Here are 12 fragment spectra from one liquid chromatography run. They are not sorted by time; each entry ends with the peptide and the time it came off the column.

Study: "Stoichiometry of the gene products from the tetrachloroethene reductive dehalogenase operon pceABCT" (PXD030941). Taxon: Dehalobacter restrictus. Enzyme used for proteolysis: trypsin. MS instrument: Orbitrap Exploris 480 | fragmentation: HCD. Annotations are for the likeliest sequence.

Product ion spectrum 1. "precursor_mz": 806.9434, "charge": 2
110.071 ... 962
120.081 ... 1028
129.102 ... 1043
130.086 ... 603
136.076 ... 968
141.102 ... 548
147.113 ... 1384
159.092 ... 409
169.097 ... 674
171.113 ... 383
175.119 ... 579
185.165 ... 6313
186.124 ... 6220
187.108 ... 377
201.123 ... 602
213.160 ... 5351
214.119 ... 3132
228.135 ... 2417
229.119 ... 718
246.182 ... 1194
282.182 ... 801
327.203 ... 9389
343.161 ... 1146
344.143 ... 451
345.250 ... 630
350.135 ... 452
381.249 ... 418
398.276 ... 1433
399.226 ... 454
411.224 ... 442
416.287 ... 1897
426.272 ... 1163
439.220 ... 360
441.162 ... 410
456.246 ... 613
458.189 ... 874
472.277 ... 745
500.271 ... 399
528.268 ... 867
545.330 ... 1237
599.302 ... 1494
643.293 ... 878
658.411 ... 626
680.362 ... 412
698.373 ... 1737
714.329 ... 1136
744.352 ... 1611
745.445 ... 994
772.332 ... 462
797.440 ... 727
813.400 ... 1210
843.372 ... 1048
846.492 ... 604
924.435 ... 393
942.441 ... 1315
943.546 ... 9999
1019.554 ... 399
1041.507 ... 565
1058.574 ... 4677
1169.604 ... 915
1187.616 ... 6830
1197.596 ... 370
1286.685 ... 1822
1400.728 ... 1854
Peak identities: 147.113 -> y1 | 246.182 -> y2 | 345.250 -> y3 | 416.287 -> y4 | 545.330 -> y5 | 658.411 -> y6 | 745.445 -> y7 | 846.492 -> y8 | 943.546 -> y9 | 472.277 -> y9^2 | 1058.574 -> y10 | 1187.616 -> y11 | 1286.685 -> y12 | 1400.728 -> y13 | 213.160 -> b2 | 327.203 -> b3 | 426.272 -> b4 | 1197.596 -> b11 | 129.102 -> y1-18 | 130.086 -> y1-17 | 398.276 -> y4-18 | 1169.604 -> y11-18 | 185.165 -> a2 | 171.113 -> int. AV | 186.124 -> int. NV-28 | 201.123 -> int. SL | 214.119 -> int. NV | 228.135 -> int. LN | 229.119 -> int. VE | 343.161 -> int. NVE | 344.143 -> int. VED | 399.226 -> int. PTSL | 456.246 -> int. LNVE | 458.189 -> int. NVED | 528.268 -> int. PTSLE | 599.302 -> int. PTSLEA
Candidate: VLNVEDPTSLEAVVK
Probability correct: 0.99
RT: 64.0 min

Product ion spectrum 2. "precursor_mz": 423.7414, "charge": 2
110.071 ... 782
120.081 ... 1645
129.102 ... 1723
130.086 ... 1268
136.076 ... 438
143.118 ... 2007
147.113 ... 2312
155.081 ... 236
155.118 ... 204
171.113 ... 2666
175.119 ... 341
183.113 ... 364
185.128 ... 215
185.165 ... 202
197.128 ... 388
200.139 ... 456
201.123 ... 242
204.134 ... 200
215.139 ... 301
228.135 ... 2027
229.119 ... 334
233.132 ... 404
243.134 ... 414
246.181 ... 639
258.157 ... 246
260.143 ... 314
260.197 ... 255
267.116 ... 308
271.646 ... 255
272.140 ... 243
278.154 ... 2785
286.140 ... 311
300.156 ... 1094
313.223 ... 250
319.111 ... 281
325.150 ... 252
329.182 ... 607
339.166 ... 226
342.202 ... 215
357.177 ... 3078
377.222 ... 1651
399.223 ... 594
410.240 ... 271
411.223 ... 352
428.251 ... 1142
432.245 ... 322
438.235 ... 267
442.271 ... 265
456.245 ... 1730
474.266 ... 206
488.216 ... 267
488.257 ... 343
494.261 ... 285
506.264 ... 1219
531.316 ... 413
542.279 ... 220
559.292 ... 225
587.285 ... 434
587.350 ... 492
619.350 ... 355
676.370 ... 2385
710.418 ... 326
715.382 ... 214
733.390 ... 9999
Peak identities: 147.113 -> y1 | 278.154 -> y2 | 377.222 -> y3 | 506.264 -> y4 | 619.350 -> y5 | 676.370 -> y6 | 733.390 -> y7 | 171.113 -> b2 | 228.135 -> b3 | 129.102 -> y1-18 | 130.086 -> y1-17 | 260.143 -> y2-18 | 488.257 -> y4-18 | 715.382 -> y7-18 | 143.118 -> a2 | 200.139 -> a3 | 201.123 -> int. EV-28 | 215.139 -> int. LE-28 | 229.119 -> int. EV | 243.134 -> int. LE | 300.156 -> int. GLE | 342.202 -> int. LEV | 357.177 -> int. GGLE | 399.223 -> int. GLEV
Candidate: LGGLEVMK
Probability correct: 0.99
RT: 52.8 min

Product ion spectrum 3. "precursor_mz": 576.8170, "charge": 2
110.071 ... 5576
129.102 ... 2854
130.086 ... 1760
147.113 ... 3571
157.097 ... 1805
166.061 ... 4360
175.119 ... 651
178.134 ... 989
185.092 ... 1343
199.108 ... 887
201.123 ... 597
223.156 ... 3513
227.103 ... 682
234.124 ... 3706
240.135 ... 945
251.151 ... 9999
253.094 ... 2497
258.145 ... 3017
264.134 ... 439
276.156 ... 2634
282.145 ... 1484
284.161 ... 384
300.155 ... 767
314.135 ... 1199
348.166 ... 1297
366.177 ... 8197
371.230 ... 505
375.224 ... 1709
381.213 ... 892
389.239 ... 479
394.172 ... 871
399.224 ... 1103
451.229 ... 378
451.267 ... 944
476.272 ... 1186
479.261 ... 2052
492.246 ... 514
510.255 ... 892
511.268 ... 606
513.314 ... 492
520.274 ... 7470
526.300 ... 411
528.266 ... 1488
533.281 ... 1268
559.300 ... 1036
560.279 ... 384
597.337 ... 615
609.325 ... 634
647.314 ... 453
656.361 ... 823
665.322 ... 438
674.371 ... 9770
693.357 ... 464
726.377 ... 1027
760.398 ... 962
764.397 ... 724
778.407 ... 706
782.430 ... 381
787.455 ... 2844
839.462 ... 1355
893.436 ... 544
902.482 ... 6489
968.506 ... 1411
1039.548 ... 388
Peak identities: 147.113 -> y1 | 276.156 -> y2 | 375.224 -> y3 | 476.272 -> y4 | 674.371 -> y6 | 787.455 -> y7 | 902.482 -> y8 | 1039.548 -> y9 | 520.274 -> y9^2 | 251.151 -> b2 | 366.177 -> b3 | 479.261 -> b4 | 778.407 -> b7 | 129.102 -> y1-18 | 130.086 -> y1-17 | 258.145 -> y2-18 | 656.361 -> y6-18 | 511.268 -> y9-18^2 | 348.166 -> b3-18 | 760.398 -> b7-18 | 223.156 -> a2 | 451.267 -> a4 | 199.108 -> int. PT | 201.123 -> int. TV | 253.094 -> int. HD | 282.145 -> int. PTT-18 | 300.155 -> int. PTT | 399.224 -> int. PTTV | 528.266 -> int. PTTVE | 110.071 -> H immonium
Candidate: LHDIPTTVEK
Probability correct: 0.99
Likely co-fragmented peptide: SPELEAHLEK, 2+, precursor 576.80. Ions: 185.092 -> b2 | 314.135 -> b3 | 389.239 -> y3 | 526.300 -> y4 | 597.337 -> y5 | 726.377 -> y6 | 839.462 -> y7 | 968.506 -> y8
RT: 43.6 min

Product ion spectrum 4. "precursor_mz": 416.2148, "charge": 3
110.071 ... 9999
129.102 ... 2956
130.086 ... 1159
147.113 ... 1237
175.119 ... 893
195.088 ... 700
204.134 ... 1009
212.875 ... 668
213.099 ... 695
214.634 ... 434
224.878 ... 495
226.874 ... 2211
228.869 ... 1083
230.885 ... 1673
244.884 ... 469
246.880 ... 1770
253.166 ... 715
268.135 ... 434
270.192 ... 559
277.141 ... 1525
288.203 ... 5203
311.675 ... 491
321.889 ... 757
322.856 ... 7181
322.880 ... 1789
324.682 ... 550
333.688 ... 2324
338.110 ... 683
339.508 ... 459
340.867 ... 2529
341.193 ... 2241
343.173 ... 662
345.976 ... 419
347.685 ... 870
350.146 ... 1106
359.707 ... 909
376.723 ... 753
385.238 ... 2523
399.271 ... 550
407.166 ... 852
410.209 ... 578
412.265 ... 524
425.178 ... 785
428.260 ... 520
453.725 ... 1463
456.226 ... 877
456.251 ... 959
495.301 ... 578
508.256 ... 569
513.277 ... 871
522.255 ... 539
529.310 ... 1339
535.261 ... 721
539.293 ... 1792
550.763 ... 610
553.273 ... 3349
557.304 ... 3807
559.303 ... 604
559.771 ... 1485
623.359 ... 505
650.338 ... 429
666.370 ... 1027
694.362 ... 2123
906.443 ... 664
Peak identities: 147.113 -> y1 | 204.134 -> y2 | 341.193 -> y3 | 553.273 -> y5 | 277.141 -> y5^2 | 343.173 -> b3 | 557.304 -> b5 | 694.362 -> b6 | 347.685 -> b6^2 | 906.443 -> b8 | 453.725 -> b8^2 | 522.255 -> b9^2 | 550.763 -> b10^2 | 129.102 -> y1-18 | 130.086 -> y1-17 | 535.261 -> y5-18 | 268.135 -> y5-18^2 | 508.256 -> y9-18^2 | 539.293 -> b5-18 | 529.310 -> a5 | 666.370 -> a6 | 410.209 -> precursor-18^3 | 195.088 -> int. HG | 350.146 -> int. HPD | 407.166 -> int. PDHG | 110.071 -> H immonium
Candidate: GREITHPDHGK
Probability correct: 0.99
RT: 25.7 min

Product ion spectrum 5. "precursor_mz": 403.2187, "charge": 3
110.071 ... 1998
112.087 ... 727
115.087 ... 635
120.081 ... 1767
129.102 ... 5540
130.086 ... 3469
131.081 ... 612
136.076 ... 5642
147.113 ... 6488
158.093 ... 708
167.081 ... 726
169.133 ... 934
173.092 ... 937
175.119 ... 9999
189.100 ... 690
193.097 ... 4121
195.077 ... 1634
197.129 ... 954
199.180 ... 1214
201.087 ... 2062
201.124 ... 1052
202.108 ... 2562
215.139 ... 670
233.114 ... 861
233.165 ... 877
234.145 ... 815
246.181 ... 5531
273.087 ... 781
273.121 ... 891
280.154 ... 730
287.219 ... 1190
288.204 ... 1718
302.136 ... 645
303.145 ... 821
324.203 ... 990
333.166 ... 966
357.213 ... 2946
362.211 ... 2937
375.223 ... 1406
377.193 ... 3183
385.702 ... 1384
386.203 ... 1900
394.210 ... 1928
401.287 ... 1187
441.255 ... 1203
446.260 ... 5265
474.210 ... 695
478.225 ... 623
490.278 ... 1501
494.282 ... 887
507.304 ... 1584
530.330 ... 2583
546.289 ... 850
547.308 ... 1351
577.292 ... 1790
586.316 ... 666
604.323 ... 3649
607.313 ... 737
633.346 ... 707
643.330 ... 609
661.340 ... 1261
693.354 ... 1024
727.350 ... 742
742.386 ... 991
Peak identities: 147.113 -> y1 | 246.181 -> y2 | 375.223 -> y3 | 446.260 -> y4 | 547.308 -> y5 | 494.282 -> y9^2 | 377.193 -> b3 | 189.100 -> b3^2 | 490.278 -> b4 | 604.323 -> b5 | 661.340 -> b6 | 129.102 -> y1-18 | 130.086 -> y1-17 | 357.213 -> y3-18 | 643.330 -> b6-18 | 193.097 -> a2 | 633.346 -> a6 | 173.092 -> int. TA | 201.087 -> int. AE | 273.121 -> int. NGT | 302.136 -> int. TAE | 386.203 -> int. LNGT | 441.255 -> int. RLNG | 112.087 -> R-17 immonium | 136.076 -> Y immonium
Candidate: GYRLNGTAEVK
Probability correct: 0.99
RT: 40.7 min

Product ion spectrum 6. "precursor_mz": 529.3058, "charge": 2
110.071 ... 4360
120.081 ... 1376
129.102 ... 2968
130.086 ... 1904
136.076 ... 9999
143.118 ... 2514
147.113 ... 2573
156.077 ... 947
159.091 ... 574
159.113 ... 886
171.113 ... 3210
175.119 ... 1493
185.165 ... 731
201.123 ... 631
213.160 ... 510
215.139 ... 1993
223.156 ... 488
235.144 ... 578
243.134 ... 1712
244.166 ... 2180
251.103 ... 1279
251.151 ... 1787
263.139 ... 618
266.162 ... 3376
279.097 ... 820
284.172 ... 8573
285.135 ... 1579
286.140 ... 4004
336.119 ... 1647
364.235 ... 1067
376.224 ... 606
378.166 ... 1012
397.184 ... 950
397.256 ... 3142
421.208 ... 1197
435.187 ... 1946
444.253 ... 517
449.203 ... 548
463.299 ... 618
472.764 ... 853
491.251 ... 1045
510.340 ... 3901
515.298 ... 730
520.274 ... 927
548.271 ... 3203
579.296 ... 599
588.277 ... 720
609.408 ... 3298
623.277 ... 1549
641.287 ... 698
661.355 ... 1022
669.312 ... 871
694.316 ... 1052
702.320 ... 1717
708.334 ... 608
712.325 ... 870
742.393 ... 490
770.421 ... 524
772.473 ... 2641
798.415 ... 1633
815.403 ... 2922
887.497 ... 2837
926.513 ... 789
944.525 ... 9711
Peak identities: 147.113 -> y1 | 284.172 -> y2 | 397.256 -> y3 | 510.340 -> y4 | 609.408 -> y5 | 772.473 -> y6 | 887.497 -> y7 | 444.253 -> y7^2 | 944.525 -> y8 | 472.764 -> y8^2 | 171.113 -> b2 | 286.140 -> b3 | 449.203 -> b4 | 548.271 -> b5 | 661.355 -> b6 | 129.102 -> y1-18 | 130.086 -> y1-17 | 266.162 -> y2-18 | 926.513 -> y8-18 | 143.118 -> a2 | 421.208 -> a4 | 520.274 -> a5 | 185.165 -> int. VL-28 | 213.160 -> int. VL | 223.156 -> int. IH-28 | 235.144 -> int. YV-28 | 251.103 -> int. DY-28 | 251.151 -> int. IH | 263.139 -> int. YV | 279.097 -> int. DY | 336.119 -> int. GDY | 364.235 -> int. LIH | 376.224 -> int. YVL | 378.166 -> int. DYV | 435.187 -> int. GDYV | 491.251 -> int. DYVL | 110.071 -> H immonium | 136.076 -> Y immonium
Candidate: IGDYVLIHK
Probability correct: 0.99
Likely co-fragmented peptide: EERPEAYEWM[Oxidation]VK, 3+, precursor 528.25. Ions: 579.296 -> y4 | 641.287 -> b5 | 708.334 -> y5 | 712.325 -> b6
RT: 51.3 min

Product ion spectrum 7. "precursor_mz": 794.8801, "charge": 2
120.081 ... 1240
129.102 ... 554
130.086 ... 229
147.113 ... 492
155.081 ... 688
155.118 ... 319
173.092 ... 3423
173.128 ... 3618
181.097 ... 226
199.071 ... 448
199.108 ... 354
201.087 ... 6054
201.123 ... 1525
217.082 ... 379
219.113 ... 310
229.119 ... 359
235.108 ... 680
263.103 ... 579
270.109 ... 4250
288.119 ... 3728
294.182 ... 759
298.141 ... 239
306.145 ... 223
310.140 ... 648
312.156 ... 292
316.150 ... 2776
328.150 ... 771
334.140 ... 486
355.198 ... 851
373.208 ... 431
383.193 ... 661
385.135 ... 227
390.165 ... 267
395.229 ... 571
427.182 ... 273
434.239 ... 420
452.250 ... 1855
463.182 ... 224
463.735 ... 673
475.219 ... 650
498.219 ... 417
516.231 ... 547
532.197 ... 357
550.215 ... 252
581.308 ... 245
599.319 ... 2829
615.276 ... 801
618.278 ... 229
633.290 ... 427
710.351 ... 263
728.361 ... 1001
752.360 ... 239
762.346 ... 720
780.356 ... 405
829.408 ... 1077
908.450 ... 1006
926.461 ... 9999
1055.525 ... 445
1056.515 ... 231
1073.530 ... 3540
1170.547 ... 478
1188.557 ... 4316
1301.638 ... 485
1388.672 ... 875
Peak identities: 147.113 -> y1 | 294.182 -> y2 | 395.229 -> y3 | 452.250 -> y4 | 599.319 -> y5 | 728.361 -> y6 | 829.408 -> y7 | 926.461 -> y8 | 463.735 -> y8^2 | 1073.530 -> y9 | 1188.557 -> y10 | 1301.638 -> y11 | 1388.672 -> y12 | 201.087 -> b2 | 288.119 -> b3 | 516.231 -> b5 | 129.102 -> y1-18 | 130.086 -> y1-17 | 434.239 -> y4-18 | 581.308 -> y5-18 | 710.351 -> y6-18 | 908.450 -> y8-18 | 1055.525 -> y9-18 | 1170.547 -> y10-18 | 270.109 -> b3-18 | 383.193 -> b4-18 | 498.219 -> b5-18 | 173.092 -> a2 | 173.128 -> int. SI-28 | 181.097 -> int. PT-18 | 199.071 -> int. ES-18 | 199.108 -> int. PT | 201.123 -> int. SI | 217.082 -> int. ES | 229.119 -> int. ID | 235.108 -> int. DF-28 | 263.103 -> int. DF | 298.141 -> int. SID-18 | 306.145 -> int. FGT | 310.140 -> int. PTE-18 | 316.150 -> int. SID | 328.150 -> int. PTE | 334.140 -> int. EFG | 475.219 -> int. FPTE | 633.290 -> int. PTEFGT | 120.081 -> F immonium
Candidate: AESIDFPTEFGTFK
Probability correct: 0.99
RT: 67.7 min

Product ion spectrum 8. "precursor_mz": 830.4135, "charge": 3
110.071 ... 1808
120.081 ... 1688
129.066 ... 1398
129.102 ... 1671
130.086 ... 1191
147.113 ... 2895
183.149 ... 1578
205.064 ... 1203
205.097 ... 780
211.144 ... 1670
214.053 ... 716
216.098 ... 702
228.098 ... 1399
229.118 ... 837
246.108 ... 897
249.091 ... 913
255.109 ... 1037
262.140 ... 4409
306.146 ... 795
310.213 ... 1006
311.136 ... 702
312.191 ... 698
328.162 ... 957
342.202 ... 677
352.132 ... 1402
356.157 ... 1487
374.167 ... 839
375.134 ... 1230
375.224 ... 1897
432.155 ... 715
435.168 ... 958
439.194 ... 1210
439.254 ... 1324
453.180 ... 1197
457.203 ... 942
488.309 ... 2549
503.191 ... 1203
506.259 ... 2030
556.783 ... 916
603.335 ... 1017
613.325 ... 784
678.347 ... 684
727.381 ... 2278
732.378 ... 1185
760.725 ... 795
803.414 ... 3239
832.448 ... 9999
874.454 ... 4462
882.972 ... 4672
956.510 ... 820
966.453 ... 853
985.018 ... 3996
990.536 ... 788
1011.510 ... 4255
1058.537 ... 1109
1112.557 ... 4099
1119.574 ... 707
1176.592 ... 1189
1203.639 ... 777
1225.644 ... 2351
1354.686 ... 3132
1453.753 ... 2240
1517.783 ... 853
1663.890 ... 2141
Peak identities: 147.113 -> y1 | 262.140 -> y2 | 375.224 -> y3 | 488.309 -> y4 | 603.335 -> y5 | 732.378 -> y6 | 803.414 -> y7 | 874.454 -> y8 | 1011.510 -> y9 | 506.259 -> y9^2 | 1112.557 -> y10 | 556.783 -> y10^2 | 1225.644 -> y11 | 613.325 -> y11^2 | 1354.686 -> y12 | 1453.753 -> y13 | 727.381 -> y13^2 | 1663.890 -> y15 | 832.448 -> y15^2 | 882.972 -> y16^2 | 956.510 -> y17^2 | 985.018 -> y18^2 | 1058.537 -> y19^2 | 129.066 -> b2 | 216.098 -> b3 | 374.167 -> b5 | 129.102 -> y1-18 | 130.086 -> y1-17 | 255.109 -> b4-18 | 356.157 -> b5-18 | 457.203 -> b6-64 | 503.191 -> b6-18 | 183.149 -> int. PI-28 | 205.064 -> int. M[Oxidation]G | 205.097 -> int. GF | 211.144 -> int. PI | 228.098 -> int. SGT-18 | 229.118 -> int. VE | 246.108 -> int. SGT | 249.091 -> int. TM[Oxidation] | 306.146 -> int. GFT | 310.213 -> int. PIV | 312.191 -> int. TPI | 342.202 -> int. IVE | 352.132 -> int. M[Oxidation]GF | 439.254 -> int. PIVE | 453.180 -> int. TM[Oxidation]GF | 110.071 -> H immonium | 120.081 -> F immonium
Candidate: GASGTM[Oxidation]GFTPIVELTHAAEDLLDK
Probability correct: 0.99
RT: 76.9 min

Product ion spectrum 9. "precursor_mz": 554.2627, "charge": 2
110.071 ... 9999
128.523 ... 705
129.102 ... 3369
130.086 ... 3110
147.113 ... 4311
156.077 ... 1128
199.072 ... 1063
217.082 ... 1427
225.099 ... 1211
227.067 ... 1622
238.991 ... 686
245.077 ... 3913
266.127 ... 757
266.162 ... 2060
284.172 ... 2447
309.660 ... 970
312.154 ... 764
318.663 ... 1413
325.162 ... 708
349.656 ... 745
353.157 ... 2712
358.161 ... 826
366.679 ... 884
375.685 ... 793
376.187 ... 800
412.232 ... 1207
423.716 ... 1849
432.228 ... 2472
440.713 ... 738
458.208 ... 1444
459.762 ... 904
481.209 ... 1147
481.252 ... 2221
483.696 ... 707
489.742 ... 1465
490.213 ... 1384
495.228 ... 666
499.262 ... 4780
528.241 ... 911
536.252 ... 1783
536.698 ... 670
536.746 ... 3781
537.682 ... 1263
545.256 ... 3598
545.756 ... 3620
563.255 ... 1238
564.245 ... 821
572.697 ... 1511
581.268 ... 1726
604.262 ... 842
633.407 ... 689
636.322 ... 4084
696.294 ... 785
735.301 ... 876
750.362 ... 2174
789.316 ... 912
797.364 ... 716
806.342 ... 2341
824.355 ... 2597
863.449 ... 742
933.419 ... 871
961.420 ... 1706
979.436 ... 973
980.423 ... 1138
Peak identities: 147.113 -> y1 | 284.172 -> y2 | 412.232 -> y4 | 499.262 -> y5 | 636.322 -> y6 | 318.663 -> y6^2 | 750.362 -> y7 | 375.685 -> y7^2 | 863.449 -> y8 | 432.228 -> y8^2 | 489.742 -> y9^2 | 245.077 -> b2 | 358.161 -> b3 | 696.294 -> b6 | 824.355 -> b8 | 961.420 -> b9 | 481.209 -> b9^2 | 129.102 -> y1-18 | 130.086 -> y1-17 | 266.162 -> y2-18 | 481.252 -> y5-18 | 309.660 -> y6-18^2 | 366.679 -> y7-18^2 | 423.716 -> y8-17^2 | 227.067 -> b2-18 | 735.301 -> b7-18 | 806.342 -> b8-18 | 217.082 -> a2 | 933.419 -> a9 | 545.256 -> precursor-18^2 | 225.099 -> int. HS | 266.127 -> int. GAH | 353.157 -> int. HSGA | 110.071 -> H immonium | 545.756 -> precursor-18^2 M+1
Candidate: EDLNHSGAHK
Probability correct: 0.99
RT: 25.0 min

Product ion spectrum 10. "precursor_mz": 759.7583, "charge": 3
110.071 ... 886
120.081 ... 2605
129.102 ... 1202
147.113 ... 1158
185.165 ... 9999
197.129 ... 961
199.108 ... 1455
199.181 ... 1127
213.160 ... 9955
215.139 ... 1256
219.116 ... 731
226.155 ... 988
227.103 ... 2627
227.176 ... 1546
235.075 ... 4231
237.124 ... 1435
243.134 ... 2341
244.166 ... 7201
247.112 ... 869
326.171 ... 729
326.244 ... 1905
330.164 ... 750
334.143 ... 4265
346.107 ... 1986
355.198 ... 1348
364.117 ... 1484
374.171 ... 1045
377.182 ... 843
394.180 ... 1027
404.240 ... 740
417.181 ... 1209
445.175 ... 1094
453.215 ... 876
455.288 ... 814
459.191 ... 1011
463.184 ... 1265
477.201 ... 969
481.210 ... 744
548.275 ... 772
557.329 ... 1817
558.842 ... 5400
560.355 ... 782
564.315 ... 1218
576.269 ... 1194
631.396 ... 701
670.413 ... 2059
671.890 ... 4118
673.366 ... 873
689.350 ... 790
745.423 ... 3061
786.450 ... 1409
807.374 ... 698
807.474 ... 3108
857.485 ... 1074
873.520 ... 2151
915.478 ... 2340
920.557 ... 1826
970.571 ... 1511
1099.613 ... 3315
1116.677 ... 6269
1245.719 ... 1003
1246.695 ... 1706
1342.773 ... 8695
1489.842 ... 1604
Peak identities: 147.113 -> y1 | 244.166 -> y2 | 557.329 -> y5 | 670.413 -> y6 | 807.474 -> y7 | 404.240 -> y7^2 | 920.557 -> y8 | 1116.677 -> y10 | 558.842 -> y10^2 | 1245.719 -> y11 | 1342.773 -> y12 | 671.890 -> y12^2 | 1489.842 -> y13 | 745.423 -> y13^2 | 213.160 -> b2 | 326.244 -> b3 | 455.288 -> b4 | 689.350 -> b6 | 129.102 -> y1-18 | 226.155 -> y2-18 | 355.198 -> y3-18 | 786.450 -> y14-17^2 | 185.165 -> a2 | 197.129 -> int. PV | 199.108 -> int. PE-28 | 199.181 -> int. IL-28 | 215.139 -> int. LE-28 | 219.116 -> int. M[Oxidation]V-28 | 227.103 -> int. PE | 227.176 -> int. IL | 235.075 -> int. SM[Oxidation] | 243.134 -> int. LE | 247.112 -> int. M[Oxidation]V | 326.171 -> int. EPV | 330.164 -> int. LES | 334.143 -> int. SM[Oxidation]V | 346.107 -> int. ESM[Oxidation]-18 | 364.117 -> int. ESM[Oxidation] | 374.171 -> int. FPE | 394.180 -> int. M[Oxidation]VF | 463.184 -> int. ESM[Oxidation]V | 477.201 -> int. LESM[Oxidation] | 481.210 -> int. SM[Oxidation]VF | 560.355 -> int. PVIHI | 631.396 -> int. PVIHIA | 673.366 -> int. PEPVIH | 110.071 -> H immonium | 120.081 -> F immonium
Candidate: VILESM[Oxidation]VFPEPVIHIAIEPK
Probability correct: 0.99
RT: 71.1 min

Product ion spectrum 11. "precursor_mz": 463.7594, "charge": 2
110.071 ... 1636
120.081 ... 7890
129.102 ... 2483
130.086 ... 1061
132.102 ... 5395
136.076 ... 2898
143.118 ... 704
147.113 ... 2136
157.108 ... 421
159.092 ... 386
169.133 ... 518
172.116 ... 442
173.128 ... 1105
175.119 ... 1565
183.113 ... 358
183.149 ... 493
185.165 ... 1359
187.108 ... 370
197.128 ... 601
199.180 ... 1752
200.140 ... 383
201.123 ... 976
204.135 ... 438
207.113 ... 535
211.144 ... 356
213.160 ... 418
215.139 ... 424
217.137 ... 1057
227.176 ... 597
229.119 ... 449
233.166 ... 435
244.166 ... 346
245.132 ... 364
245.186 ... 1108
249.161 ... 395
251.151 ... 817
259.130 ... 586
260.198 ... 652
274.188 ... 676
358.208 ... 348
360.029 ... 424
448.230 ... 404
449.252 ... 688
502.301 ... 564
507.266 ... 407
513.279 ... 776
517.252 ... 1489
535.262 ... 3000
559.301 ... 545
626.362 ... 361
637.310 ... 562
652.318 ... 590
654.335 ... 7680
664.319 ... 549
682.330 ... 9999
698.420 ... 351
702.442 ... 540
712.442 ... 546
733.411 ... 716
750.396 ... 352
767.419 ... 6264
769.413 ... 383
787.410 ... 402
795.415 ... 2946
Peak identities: 132.102 -> y1 | 245.186 -> y2 | 448.230 -> b3 | 535.262 -> b4 | 682.330 -> b5 | 795.415 -> b6 | 227.176 -> y2-18 | 517.252 -> b4-18 | 259.130 -> b4-18^2 | 664.319 -> b5-18 | 507.266 -> a4 | 654.335 -> a5 | 767.419 -> a6 | 120.081 -> F immonium | 136.076 -> Y immonium
Candidate: RQYSFLI
Probability correct: 0.95
RT: 62.7 min

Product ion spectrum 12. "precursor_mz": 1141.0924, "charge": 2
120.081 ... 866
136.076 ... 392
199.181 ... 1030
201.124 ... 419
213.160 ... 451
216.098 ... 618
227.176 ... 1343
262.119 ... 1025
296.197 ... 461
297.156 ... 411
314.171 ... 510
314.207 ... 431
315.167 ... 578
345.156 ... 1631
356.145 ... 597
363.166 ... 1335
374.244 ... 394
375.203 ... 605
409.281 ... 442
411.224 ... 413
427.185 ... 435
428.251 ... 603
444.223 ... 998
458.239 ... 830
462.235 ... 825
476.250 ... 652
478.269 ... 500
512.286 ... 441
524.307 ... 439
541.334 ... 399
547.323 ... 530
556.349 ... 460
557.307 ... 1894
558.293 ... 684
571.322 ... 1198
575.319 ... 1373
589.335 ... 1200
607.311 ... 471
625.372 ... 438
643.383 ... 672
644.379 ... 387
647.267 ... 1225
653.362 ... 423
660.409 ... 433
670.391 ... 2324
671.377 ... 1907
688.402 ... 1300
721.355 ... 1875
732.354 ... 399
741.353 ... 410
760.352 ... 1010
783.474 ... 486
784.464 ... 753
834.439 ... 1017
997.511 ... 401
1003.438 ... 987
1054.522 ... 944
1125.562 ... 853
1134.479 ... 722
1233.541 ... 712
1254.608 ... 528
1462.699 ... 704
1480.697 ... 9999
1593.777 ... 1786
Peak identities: 478.269 -> y4 | 607.311 -> y5 | 721.355 -> y6 | 834.439 -> y7 | 997.511 -> y8 | 1054.522 -> y9 | 1125.562 -> y10 | 1254.608 -> y11 | 1480.697 -> y13 | 1593.777 -> y14 | 227.176 -> b2 | 374.244 -> b3 | 589.335 -> b5 | 688.402 -> b6 | 1462.699 -> y13-18 | 571.322 -> b5-18 | 670.391 -> b6-18 | 671.377 -> b6-17 | 783.474 -> b7-18 | 784.464 -> b7-17 | 199.181 -> a2 | 660.409 -> a6 | 201.124 -> int. TV | 213.160 -> int. VI | 216.098 -> int. NT | 262.119 -> int. FN | 296.197 -> int. TVI-18 | 297.156 -> int. NTV-18 | 314.207 -> int. TVI | 315.167 -> int. NTV | 345.156 -> int. FNT-18 | 356.145 -> int. PEE | 363.166 -> int. FNT | 375.203 -> int. IFN | 427.185 -> int. PEEA | 428.251 -> int. NTVI | 462.235 -> int. FNTV | 476.250 -> int. IFNT | 647.267 -> int. PEEAGY | 120.081 -> F immonium | 136.076 -> Y immonium
Candidate: LIFNTVIPEEAGYINEMVTK
Probability correct: 0.99
RT: 73.7 min